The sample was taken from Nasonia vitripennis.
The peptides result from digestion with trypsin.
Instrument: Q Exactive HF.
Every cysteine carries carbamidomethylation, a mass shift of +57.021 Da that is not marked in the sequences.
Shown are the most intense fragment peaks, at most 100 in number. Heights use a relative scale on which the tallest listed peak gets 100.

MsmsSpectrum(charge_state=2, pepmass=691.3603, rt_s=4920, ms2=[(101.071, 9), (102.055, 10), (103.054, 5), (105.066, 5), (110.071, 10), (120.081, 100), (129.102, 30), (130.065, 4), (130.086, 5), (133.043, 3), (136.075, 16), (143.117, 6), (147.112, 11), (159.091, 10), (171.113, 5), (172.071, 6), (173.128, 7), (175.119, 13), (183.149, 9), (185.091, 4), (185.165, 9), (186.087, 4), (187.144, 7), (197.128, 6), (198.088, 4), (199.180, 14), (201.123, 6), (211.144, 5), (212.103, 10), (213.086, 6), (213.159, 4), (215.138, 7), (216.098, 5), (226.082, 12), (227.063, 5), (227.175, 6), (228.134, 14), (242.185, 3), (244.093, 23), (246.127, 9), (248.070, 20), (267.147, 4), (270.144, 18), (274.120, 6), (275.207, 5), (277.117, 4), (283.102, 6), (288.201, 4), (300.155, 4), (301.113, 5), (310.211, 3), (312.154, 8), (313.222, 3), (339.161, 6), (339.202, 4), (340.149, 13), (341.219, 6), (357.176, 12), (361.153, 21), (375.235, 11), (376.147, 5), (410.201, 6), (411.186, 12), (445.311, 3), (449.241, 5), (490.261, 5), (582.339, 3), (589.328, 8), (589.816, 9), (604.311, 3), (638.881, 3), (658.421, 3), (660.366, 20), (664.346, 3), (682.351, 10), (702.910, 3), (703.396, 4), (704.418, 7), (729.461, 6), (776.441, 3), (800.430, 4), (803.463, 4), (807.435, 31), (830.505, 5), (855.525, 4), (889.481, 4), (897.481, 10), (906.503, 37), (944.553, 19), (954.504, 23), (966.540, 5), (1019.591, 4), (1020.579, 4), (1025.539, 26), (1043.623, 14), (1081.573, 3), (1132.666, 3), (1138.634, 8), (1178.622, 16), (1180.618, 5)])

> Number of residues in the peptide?
The peptide has 12 residues.

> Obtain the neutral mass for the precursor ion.
Applying (m/z − 1.00728) × 2 yields 1380.706 Da.

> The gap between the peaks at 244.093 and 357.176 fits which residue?
The residue matching the gap of 113.083 is leucine or isoleucine (L/I), residue mass 113.084.

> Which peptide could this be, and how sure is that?
QDIAFFAVDSLR
Estimated probability: 0.99
Runners-up: n/a

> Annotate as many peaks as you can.
101.071: a1
120.081: Imm-F
175.119: y1
216.098: a2
226.082: b2-H2O
227.063: b2-NH3
244.093: b2
288.201: y2
300.155: int DIA
340.149: b3-NH3
357.176: b3
375.235: y3
410.201: b4-H2O
411.186: b4-NH3
490.261: y4
589.328: y5
660.366: y6
682.351: precursor-H2O++
807.435: y7
954.504: y8
1025.539: y9
1138.634: y10

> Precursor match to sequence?
Against the calculated m/z of 691.3592, the error is +1.7 ppm.

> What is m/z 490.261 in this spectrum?
The peak at m/z 490.261 comes from y4, that is, the last 4 residues (DSLR), charge 1+.

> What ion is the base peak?
The identity of the m/z 120.081 peak is Imm-F: the immonium ion of phenylalanine.